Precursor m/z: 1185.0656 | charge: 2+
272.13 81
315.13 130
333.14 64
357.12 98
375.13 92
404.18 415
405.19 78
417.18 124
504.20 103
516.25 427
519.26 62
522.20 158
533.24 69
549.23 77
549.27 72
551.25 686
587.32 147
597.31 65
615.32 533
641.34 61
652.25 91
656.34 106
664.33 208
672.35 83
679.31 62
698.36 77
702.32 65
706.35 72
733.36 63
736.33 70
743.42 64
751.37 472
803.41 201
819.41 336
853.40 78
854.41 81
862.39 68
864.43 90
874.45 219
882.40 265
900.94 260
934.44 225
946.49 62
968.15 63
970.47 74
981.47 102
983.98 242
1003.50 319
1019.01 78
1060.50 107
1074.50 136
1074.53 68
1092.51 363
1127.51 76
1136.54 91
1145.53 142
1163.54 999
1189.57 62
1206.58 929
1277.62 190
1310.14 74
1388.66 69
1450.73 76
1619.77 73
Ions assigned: 333.14 = y3 +EGQ, 404.18 = y4 +A, 551.25 = y5 +F, 664.33 = y6 +L, 751.37 = y7 +S, 882.40 = y8 +M, 981.47 = y9 +V, 1206.58 = y11 +PQ, 1277.62 = y12 +A, 417.18 = b4, 516.25 = b5 +V, 615.32 = b6 +V, 672.35 = b7 +G, 819.41 = b8 +F, 934.44 = b9 +D, 1092.51 = b11 +SA, 1163.54 = b12 +A, 1388.66 = b14 +PQ, 315.13 = y3-H2O, 533.24 = y5-H2O, 1189.57 = y11-NH3, 597.31 = b6-H2O, 1074.50 = b11-H2O, 1145.53 = b12-H2O, 587.32 = a6, 656.34 = int PQVMSL
Ranked matches:
- GMLDVVGFDSAAPQVMSLFAEGQ	0.99
Modifications: none
Error: +3.7 ppm
Backbone bonds with an ion: 15 of 22
Peptide ends: one end was not made by the enzyme

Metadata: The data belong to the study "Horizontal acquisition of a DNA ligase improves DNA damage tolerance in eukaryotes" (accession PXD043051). The sample was obtained from Adineta vaga. Experimental condition: material: whole animal soluble protein extract. For digestion, trypsin was used. Instrument | timsTOF Pro.